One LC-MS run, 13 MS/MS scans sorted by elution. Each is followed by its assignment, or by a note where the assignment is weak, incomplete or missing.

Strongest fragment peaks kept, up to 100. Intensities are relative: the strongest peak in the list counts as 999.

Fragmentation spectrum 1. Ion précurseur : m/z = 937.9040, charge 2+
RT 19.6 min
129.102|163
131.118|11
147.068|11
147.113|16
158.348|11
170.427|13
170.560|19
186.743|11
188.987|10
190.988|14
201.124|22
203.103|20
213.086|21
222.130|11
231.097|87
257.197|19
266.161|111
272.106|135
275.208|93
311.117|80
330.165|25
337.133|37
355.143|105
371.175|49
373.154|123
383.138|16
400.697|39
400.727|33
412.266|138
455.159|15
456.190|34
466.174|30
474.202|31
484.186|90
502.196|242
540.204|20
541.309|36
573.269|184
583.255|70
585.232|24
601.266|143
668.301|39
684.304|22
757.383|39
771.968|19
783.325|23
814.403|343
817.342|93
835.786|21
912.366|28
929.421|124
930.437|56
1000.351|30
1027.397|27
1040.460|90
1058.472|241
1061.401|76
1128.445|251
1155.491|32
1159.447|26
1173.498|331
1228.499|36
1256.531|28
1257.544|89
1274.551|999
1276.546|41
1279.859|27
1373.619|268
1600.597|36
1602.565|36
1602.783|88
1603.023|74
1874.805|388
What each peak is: 147.11 y(1) +K | 275.21 y(2) +K | 412.27 y(3) +H | 541.31 y(4) +E | 757.38 y(6) +SE | 814.40 y(7) +G | 929.42 y(8) +D | 1058.47 y(9) +E | 1173.50 y(10) +D | 1274.55 y(11) +T | 1373.62 y(12) +V | 272.11 b(2) +C(pyrocam)K | 373.15 b(3) +T | 502.20 b(4) +E | 601.27 b(5) +V | 817.34 b(7) +TD | 1061.40 b(9) +ED | 1600.60 b(14) | 129.10 y(1)-18 | 257.20 y(2)-18 | 1040.46 y(9)-18 | 1155.49 y(10)-18 | 1256.53 y(11)-18 | 355.14 b(3)-18 | 484.19 b(4)-18 | 583.26 b(5)-18 | 684.30 b(6)-18 | 474.20 a(4) | 573.27 a(5) | 1874.81 parent | 201.12 VT internal | 203.10 TE-28 internal | 213.09 TE-18 internal | 231.10 TE internal | 266.16 HK internal | 330.17 TEV internal
First choice: C(pyrocam)KTEVTDEDGSEEHKK
Est. probability: 75%

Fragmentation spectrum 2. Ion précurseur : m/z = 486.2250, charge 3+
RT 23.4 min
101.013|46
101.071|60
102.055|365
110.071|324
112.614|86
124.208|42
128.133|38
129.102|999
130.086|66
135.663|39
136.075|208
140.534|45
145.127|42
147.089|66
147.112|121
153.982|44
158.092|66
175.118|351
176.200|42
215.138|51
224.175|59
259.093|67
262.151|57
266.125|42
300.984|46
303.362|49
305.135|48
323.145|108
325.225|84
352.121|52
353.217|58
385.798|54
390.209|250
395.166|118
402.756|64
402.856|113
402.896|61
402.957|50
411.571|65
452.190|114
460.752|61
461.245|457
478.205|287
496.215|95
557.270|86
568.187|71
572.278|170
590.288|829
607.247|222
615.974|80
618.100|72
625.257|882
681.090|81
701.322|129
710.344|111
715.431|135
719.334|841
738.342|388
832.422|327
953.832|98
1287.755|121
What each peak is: 175.12 y(1) +R | 262.15 y(2) +S | 390.21 y(3) +Q | 461.25 y(4) +A | 590.29 y(5) +E | 719.33 y(6) +E | 832.42 y(7) +L | 266.13 b(2) +(cam)-HA | 395.17 b(3) +E | 496.22 b(4) +T | 625.26 b(5) +E | 738.34 b(6) +L | 158.09 y(1)-17 | 572.28 y(5)-18 | 701.32 y(6)-18 | 478.21 b(4)-18 | 607.25 b(5)-18 | 710.34 a(6) | 259.09 EE internal | 101.07 imm(Q) | 102.06 imm(E) | 110.07 imm(H)
First choice: (cam)-HAETELEEAQSR
Est. probability: 65%
Other contenders: H(cam)AETELEEAQSR (10%)
Too few site-determining ions to place the modification firmly.

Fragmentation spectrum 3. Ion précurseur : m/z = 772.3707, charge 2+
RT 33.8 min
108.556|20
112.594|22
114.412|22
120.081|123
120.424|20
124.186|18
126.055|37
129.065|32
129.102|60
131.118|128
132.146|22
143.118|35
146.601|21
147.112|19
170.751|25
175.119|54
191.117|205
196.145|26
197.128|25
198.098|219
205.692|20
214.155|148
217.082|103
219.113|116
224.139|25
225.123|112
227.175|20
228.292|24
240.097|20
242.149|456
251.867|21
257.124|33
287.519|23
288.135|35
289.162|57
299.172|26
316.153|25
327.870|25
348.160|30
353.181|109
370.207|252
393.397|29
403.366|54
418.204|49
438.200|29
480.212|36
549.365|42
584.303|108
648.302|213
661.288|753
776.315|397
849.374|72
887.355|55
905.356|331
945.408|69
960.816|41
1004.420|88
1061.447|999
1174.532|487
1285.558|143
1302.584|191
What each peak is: 175.12 y(1) +R | 289.16 y(2) +N | 418.20 y(3) +E | 661.29 y(5) +NE | 776.32 y(6) +N(deam) | 905.36 y(7) +E | 1004.42 y(8) +V | 1061.45 y(9) +G | 1174.53 y(10) +I | 1302.58 y(11) +Q | 242.15 b(2) +LQ | 370.21 b(3) +Q | 1285.56 y(11)-17 | 224.14 b(2)-18 | 225.12 b(2)-17 | 353.18 b(3)-17 | 214.16 a(2) | 257.12 QQ internal | 299.17 QIG internal
First choice: LQQIGVEN(deam)NEENR
Est. probability: 98%
Taxon: Schistosoma mansoni
Stretches of unproven order: L1-Q2, N9-E10

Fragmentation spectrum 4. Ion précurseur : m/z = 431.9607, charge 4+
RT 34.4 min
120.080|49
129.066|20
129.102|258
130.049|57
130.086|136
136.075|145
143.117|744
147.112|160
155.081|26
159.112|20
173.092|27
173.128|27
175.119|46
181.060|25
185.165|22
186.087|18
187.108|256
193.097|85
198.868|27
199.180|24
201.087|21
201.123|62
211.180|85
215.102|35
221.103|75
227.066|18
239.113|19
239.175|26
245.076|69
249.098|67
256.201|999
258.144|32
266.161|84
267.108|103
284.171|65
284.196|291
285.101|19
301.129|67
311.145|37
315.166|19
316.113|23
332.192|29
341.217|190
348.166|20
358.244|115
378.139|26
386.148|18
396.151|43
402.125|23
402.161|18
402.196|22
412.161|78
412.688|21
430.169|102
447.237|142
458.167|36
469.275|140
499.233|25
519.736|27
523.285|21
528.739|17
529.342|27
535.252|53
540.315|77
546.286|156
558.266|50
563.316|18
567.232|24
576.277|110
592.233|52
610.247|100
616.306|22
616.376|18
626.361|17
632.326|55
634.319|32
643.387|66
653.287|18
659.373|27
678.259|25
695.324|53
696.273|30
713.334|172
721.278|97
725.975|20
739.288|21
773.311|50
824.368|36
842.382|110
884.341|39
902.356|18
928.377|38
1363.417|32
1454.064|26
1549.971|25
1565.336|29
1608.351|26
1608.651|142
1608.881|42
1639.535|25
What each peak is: 147.11 y(1) +K | 284.17 y(2) +H | 447.24 y(3) +Y | 576.28 y(4) +E | 713.33 y(5) +H | 842.38 y(6) +E | 528.74 y(8)^2+ +DV | 284.20 b(2) +(cam)-LI | 341.22 b(3) +G | 469.28 b(4) +Q | 540.32 b(5) +A | 129.10 y(1)-18 | 130.09 y(1)-17 | 266.16 y(2)-18 | 558.27 y(4)-18 | 695.32 y(5)-18 | 348.17 y(5)-18^2+ | 824.37 y(6)-18 | 412.69 y(6)-18^2+ | 519.74 y(8)-18^2+ | 523.29 b(5)-17 | 143.12 a(1) | 256.20 a(2) | 173.09 AE-28 internal | 186.09 GQ internal | 187.11 DV-28 internal | 201.09 AE internal | 215.10 DV internal | 227.07 ED-18 internal | 239.11 EH-28 internal | 245.08 ED internal | 249.10 EH-18 internal | 267.11 EH internal | 301.13 YH internal | 316.11 AED internal | 378.14 EHE-18 internal | 396.15 EHE internal | 412.16 HEY-18 internal | 430.17 HEY internal | 567.23 HEYH internal | 136.08 imm(Y)
First choice: (cam)-LIGQAEDVEHEYHK
Est. probability: 70%

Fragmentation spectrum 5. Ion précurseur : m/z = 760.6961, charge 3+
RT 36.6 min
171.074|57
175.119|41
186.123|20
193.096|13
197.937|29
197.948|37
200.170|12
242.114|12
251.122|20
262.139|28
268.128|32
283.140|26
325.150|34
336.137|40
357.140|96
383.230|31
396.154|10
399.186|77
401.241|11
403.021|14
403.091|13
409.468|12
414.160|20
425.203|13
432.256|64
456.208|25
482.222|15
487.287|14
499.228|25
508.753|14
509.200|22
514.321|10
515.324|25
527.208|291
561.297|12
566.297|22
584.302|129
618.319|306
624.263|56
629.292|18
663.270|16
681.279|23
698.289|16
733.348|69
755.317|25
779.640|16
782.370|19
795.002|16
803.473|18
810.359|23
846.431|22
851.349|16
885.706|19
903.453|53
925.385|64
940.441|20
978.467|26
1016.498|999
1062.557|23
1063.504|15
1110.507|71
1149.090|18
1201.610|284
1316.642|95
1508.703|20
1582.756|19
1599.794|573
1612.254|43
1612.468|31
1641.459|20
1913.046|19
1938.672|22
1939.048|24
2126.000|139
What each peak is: 175.12 y(1) +R | 432.26 y(4) +SGL | 561.30 y(5) +E | 618.32 y(6) +G | 733.35 y(7) +D | 846.43 y(8) +L | 903.45 y(9) +G | 1016.50 y(10) +P(ox) | 508.75 y(10)^2+ | 1201.61 y(12) +GK | 1316.64 y(13) +D | 1599.79 y(16) +P(ox)GI | 978.47 y(20)^2+ | 2126.00 y(22) +P(ox)G | 1063.50 y(22)^2+ | 268.13 b(3) +GPP(ox) | 325.15 b(4) +G | 681.28 b(8) | 851.35 b(10) +P(ox)G | 1582.76 y(16)-17 | 663.27 b(8)-18 | 171.07 P(ox)G internal | 186.12 GK internal | 242.11 GPS internal | 357.14 PSGD internal | 399.19 DP(ox)GI internal | 456.21 P(ox)GIDG internal | 527.21 P(ox)GPSGD internal | 584.30 P(ox)GIDGK internal
First choice: GPP(ox)GPSGDP(ox)GIDGKP(ox)GLDGESGLR
Est. probability: 70%

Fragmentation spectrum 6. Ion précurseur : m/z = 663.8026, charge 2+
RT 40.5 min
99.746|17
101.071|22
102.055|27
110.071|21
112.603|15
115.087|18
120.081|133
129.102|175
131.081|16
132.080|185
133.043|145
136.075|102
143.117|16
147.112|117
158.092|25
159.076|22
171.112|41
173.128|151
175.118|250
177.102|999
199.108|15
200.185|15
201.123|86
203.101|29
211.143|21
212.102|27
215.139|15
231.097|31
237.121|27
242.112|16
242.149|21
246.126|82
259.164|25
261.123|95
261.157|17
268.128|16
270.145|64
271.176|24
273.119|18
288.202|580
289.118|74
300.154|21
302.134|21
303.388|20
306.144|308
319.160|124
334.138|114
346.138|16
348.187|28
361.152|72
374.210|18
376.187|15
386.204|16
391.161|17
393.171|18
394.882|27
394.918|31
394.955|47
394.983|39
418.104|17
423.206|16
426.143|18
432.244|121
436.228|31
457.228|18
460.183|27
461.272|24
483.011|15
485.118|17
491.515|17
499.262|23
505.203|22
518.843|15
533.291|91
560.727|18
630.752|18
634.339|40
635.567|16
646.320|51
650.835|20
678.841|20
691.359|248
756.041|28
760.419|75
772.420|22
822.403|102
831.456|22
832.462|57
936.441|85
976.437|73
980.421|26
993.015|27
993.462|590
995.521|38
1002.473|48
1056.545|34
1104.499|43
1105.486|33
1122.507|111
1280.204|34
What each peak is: 147.11 y(1) +K | 319.16 y(3) +GD | 432.24 y(4) +L | 533.29 y(5) +T | 634.34 y(6) +T | 691.36 y(7) +G | 822.40 y(8) +M | 936.44 y(9) +N | 993.46 y(10) +G | 1122.51 y(11) +E | 334.14 b(2) +(cam)-FE | 391.16 b(3) +G | 505.20 b(4) +N | 129.10 y(1)-18 | 302.13 y(3)-17 | 976.44 y(10)-17 | 1104.50 y(11)-18 | 1105.49 y(11)-17 | 177.10 a(1) | 306.14 a(2) | 131.08 GT-28 internal | 143.12 LG-28 internal | 159.08 GT internal | 171.11 LG internal | 203.10 TT internal | 215.14 TL internal | 102.06 imm(E) | 120.08 imm(F)
First choice: (cam)-FEGNMGTTLGDK
Est. probability: 85%
Taxon: Schistosoma mansoni
Stretches of unproven order: G10-D11

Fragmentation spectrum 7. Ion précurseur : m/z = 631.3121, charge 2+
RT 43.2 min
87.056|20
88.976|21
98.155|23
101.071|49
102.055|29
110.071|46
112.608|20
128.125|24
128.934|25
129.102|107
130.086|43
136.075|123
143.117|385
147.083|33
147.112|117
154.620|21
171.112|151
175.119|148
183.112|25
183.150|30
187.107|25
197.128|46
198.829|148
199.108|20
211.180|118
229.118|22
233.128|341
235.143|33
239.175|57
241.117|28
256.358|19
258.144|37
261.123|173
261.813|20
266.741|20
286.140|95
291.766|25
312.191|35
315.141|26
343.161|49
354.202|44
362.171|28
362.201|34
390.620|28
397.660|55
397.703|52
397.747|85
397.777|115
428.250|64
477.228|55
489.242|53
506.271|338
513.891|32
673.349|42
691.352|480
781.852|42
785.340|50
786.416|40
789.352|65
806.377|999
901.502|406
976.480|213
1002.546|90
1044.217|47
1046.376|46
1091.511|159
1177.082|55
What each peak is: 175.12 y(1) +R | 506.27 y(4) +PYA | 691.35 y(6) +GQ | 806.38 y(7) +N(deam) | 976.48 y(9) +GL | 1091.51 y(10) +D | 171.11 b(2) +GL | 286.14 b(3) +D | 343.16 b(4) +G | 489.24 y(4)-17 | 789.35 y(7)-17 | 143.12 a(2) | 258.14 a(3) | 229.12 LD internal | 233.13 PY-28 internal | 261.12 PY internal | 101.07 imm(Q) | 136.08 imm(Y)
First choice: GLDGLN(deam)GQPYAR
Est. probability: 99%
Taxon: Schistosoma mansoni
Stretches of unproven order: G1-L2, G7-Q8, P9-A11

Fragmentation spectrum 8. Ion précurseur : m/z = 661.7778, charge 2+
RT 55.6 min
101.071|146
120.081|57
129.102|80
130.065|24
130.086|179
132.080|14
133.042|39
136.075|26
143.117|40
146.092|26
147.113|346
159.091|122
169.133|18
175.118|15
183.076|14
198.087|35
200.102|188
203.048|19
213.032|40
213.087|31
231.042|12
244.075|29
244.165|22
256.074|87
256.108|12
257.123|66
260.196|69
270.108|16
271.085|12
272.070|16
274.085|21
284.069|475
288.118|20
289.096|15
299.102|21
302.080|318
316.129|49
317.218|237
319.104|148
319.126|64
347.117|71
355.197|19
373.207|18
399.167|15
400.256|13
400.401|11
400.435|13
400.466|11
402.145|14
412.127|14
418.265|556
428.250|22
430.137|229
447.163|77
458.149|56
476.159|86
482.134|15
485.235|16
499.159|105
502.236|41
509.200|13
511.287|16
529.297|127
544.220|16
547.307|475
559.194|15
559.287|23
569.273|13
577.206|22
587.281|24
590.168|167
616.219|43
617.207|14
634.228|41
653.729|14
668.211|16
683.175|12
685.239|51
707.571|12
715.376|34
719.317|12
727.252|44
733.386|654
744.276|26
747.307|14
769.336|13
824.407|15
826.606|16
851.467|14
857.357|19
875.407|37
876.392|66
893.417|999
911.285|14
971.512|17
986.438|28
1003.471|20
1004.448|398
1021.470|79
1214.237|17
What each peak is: 147.11 y(1) +K | 260.20 y(2) +I | 317.22 y(3) +G | 418.27 y(4) +T | 547.31 y(5) +E | 733.39 y(6) +W | 893.42 y(7) +C(cam) | 1021.47 y(8) +Q | 231.04 b(2) +C(pyrocam)S | 302.08 b(3) +A | 430.14 b(4) +Q | 590.17 b(5) +C(cam) | 129.10 y(1)-18 | 130.09 y(1)-17 | 400.26 y(4)-18 | 529.30 y(5)-18 | 715.38 y(6)-18 | 875.41 y(7)-18 | 876.39 y(7)-17 | 1003.47 y(8)-18 | 1004.45 y(8)-17 | 502.24 y(8)-18^2+ | 213.03 b(2)-18 | 284.07 b(3)-18 | 412.13 b(4)-18 | 203.05 a(2) | 274.09 a(3) | 402.15 a(4) | 200.10 AQ internal | 270.11 ETG-18 internal | 288.12 ETG internal | 289.10 QC(cam) internal | 316.13 WE internal | 347.12 C(cam)W internal | 447.16 SAQC(cam) internal | 458.15 C(cam)WE-18 internal | 476.16 C(cam)WE internal | 577.21 C(cam)WET internal | 101.07 imm(Q) | 133.04 imm(C(cam)) | 159.09 imm(W)
First choice: C(pyrocam)SAQC(cam)WETGIK
Est. probability: 75%

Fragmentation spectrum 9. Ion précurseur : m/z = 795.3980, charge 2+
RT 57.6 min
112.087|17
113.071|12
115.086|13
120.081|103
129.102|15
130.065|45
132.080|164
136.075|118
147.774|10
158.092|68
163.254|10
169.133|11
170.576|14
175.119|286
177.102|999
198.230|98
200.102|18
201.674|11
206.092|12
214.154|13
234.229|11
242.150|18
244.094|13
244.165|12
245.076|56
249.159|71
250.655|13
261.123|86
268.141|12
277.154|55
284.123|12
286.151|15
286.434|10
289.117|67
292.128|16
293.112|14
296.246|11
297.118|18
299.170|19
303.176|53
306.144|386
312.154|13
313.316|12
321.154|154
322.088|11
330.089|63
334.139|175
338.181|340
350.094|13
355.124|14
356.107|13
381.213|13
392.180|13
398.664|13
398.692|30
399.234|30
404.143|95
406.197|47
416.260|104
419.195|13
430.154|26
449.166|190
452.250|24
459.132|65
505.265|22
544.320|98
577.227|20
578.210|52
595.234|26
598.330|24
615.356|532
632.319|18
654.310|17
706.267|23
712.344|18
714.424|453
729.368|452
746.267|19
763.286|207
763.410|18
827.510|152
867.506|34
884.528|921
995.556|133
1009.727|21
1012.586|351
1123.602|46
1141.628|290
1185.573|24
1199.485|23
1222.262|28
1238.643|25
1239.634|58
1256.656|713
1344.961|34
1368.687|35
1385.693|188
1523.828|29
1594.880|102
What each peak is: 175.12 y(1) +R | 303.18 y(2) +Q | 416.26 y(3) +L | 544.32 y(4) +Q | 615.36 y(5) +A | 714.42 y(6) +V | 827.51 y(7) +L | 884.53 y(8) +G | 1012.59 y(9) +Q | 1141.63 y(10) +E | 1256.66 y(11) +D | 1385.69 y(12) +E | 334.14 b(2) +(cam)-FE | 449.17 b(3) +D | 578.21 b(4) +E | 706.27 b(5) +Q | 763.29 b(6) +G | 158.09 y(1)-17 | 286.15 y(2)-17 | 399.23 y(3)-17 | 598.33 y(5)-17 | 867.51 y(8)-17 | 995.56 y(9)-17 | 1238.64 y(11)-18 | 1239.63 y(11)-17 | 746.27 b(6)-17 | 177.10 a(1) | 306.14 a(2) | 200.10 AQ internal | 214.15 QL-28 internal | 242.15 QL internal | 245.08 ED internal | 299.17 QGL internal | 430.15 DEQG internal | 112.09 imm(R-17) | 120.08 imm(F)
First choice: (cam)-FEDEQGLVAQLQR
Est. probability: 85%
Stretches of unproven order: none

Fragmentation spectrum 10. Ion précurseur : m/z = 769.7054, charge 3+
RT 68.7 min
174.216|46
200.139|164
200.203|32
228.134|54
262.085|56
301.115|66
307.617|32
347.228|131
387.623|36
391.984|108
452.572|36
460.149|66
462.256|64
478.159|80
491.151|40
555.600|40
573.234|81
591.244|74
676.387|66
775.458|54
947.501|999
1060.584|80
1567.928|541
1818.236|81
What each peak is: 347.23 y(3) +SIK | 462.26 y(4) +D | 676.39 y(6) +TL | 775.46 y(7) +V | 947.50 y(9) +GD | 1060.58 y(10) +I | 262.09 b(2) +M(ox)N | 478.16 b(4) +DT | 591.24 b(5) +I | 460.15 b(4)-18 | 573.23 b(5)-18 | 200.14 NI-28 internal | 228.13 NI internal | 301.12 N(deam)GQ internal
First choice: M(ox)NDTILEN(deam)GQNIGDVTLDSIK
Est. probability: 70%
Other contenders: M(ox)NDTILENGQN(deam)IGDVTLDSIK (10%)
Taxon: Schistosoma mansoni

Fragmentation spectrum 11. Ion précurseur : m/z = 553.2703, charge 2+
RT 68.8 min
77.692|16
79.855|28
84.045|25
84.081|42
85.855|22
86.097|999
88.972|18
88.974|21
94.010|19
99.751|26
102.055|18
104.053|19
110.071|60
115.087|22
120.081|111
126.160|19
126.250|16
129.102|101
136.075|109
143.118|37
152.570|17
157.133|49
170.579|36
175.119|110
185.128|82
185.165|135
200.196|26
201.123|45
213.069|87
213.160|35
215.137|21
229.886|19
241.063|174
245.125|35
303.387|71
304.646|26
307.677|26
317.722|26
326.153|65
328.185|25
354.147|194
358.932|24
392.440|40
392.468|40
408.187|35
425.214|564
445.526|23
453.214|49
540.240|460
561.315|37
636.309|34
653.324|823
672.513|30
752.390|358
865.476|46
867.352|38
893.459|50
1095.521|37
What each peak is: 175.12 y(1) +R | 425.21 y(3) +YS | 540.24 y(4) +D | 653.32 y(5) +I | 752.39 y(6) +V | 865.48 y(7) +I | 241.06 b(2) +C(pyrocam)P | 354.15 b(3) +I | 453.21 b(4) +V | 245.13 y(2)-17 | 408.19 y(3)-17 | 213.07 a(2) | 326.15 a(3) | 185.17 IV-28 internal | 213.16 IV internal | 328.19 VID internal | 86.10 imm(L/I) | 136.08 imm(Y)
First choice: C(pyrocam)PIVIDYSR
Est. probability: 75%

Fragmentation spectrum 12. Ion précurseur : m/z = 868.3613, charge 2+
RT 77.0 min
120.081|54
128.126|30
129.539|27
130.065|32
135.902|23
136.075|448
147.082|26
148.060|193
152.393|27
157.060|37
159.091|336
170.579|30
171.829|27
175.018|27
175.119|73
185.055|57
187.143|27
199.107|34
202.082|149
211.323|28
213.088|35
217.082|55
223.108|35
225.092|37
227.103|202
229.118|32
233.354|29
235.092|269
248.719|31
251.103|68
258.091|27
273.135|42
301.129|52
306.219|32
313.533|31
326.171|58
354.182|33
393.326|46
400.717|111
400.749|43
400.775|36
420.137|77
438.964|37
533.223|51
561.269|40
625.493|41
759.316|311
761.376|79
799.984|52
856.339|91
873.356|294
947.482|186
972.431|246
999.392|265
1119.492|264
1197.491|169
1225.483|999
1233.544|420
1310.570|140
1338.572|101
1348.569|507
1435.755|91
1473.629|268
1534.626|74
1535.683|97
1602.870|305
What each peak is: 148.06 y(1) +E | 235.09 y(2) +S | 759.32 y(6) | 873.36 y(7) +N | 972.43 y(8) +V | 1119.49 y(9) +F | 1233.54 y(10) +N | 1348.57 y(11) +D | 1534.63 y(12) +W | 202.08 b(2) +SN | 1225.48 b(10) | 1338.57 b(11) +I | 217.08 y(2)-18 | 856.34 y(7)-17 | 185.06 b(2)-17 | 1197.49 a(10) | 1310.57 a(11) | 223.11 YS-28 internal | 251.10 YS internal | 273.14 NW-28 internal | 301.13 NW internal | 120.08 imm(F) | 136.08 imm(Y) | 159.09 imm(W)
First choice: SNWDNFVNPEIYSE and a sodium ion in place of a proton (+21.982 Da), position not fixed by the fragments
Est. probability: 90%
Taxon: Schistosoma mansoni

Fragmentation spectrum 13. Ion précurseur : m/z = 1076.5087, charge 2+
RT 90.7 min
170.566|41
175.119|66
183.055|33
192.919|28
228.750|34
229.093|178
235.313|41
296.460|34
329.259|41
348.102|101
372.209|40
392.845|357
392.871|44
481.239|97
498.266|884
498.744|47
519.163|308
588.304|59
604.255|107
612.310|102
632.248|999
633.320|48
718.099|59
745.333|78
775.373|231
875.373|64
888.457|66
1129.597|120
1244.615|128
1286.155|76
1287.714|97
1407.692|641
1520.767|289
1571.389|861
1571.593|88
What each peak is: 175.12 y(1) +R | 498.27 y(4) +PPE | 612.31 y(5) +N | 775.37 y(6) +Y | 888.46 y(7) +L | 1129.60 y(9) +QL | 1244.62 y(10) +D | 1407.69 y(11) +Y | 1520.77 y(12) +I | 348.10 b(3) +C(pyrocam)FG | 519.16 b(5) +GN | 632.25 b(6) +I | 745.33 b(7) +I | 481.24 y(4)-17 | 604.26 a(6) | 229.09 GGN internal
First choice: C(pyrocam)FGGNIIYDQLLYNPPER
Est. probability: 70%

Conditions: Sample species: Schistosoma mansoni. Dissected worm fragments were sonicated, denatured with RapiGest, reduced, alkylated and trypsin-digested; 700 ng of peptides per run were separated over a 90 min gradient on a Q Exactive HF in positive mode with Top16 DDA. Experimental condition: material: esophageal fragment of adult worm; time: adult, 45 days after mouse infection. The protease used was trypsin. Measured on Q Exactive HF.